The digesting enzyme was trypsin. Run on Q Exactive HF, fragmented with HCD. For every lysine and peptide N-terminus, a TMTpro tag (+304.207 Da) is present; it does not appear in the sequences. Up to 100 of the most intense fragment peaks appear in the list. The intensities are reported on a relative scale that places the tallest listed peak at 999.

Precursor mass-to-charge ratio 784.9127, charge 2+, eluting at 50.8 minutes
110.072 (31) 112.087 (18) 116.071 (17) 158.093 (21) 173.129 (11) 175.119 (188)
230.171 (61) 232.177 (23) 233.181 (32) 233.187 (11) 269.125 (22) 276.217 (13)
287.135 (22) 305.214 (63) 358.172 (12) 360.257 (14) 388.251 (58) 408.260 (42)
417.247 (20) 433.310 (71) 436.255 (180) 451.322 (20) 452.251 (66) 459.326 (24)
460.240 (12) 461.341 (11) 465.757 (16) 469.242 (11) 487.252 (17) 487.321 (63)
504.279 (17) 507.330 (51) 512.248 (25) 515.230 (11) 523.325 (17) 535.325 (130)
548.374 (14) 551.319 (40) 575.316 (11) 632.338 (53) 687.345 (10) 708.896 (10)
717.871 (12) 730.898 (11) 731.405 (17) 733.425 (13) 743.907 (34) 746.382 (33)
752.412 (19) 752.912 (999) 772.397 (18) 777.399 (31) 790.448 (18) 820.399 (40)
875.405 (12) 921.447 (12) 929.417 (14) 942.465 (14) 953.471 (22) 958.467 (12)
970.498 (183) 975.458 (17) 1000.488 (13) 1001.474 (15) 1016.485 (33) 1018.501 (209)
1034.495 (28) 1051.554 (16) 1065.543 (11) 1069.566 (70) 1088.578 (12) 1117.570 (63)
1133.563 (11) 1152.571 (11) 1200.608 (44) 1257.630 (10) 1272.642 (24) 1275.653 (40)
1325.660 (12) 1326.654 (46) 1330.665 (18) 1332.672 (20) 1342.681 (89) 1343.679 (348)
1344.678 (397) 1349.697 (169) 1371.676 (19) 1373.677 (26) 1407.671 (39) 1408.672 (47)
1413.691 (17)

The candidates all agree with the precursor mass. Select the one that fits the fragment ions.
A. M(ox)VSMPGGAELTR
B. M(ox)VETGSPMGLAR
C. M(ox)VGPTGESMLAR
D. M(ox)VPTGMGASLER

Option D: M(ox)VPTGMGASLER.

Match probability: 0.99
Ion assignments: y(1) (175.119), y(3) (417.247), y(4) (504.279), y(5) (575.316), y(6) (632.338), y(8) (820.399), y(9) (921.447), y(10) (1018.501), y(11) (1117.570), b(1) (452.251), b(2) (551.319), b(8) (1065.543), b(9) (1152.571), y(1)-NH3 (158.093), y(2)-NH3 (287.135), y(4)-NH3 (487.252), y(10)-H2O (1000.488), y(10)-NH3 (1001.474), b(2)-CH4SO (487.321), b(4)-H2O (731.405), b(9)-CH4SO (1088.578), a(2) (523.325), precursor-CH4SO²⁺ (752.912), immonium R-NH3 (112.087), whole tag (305.214)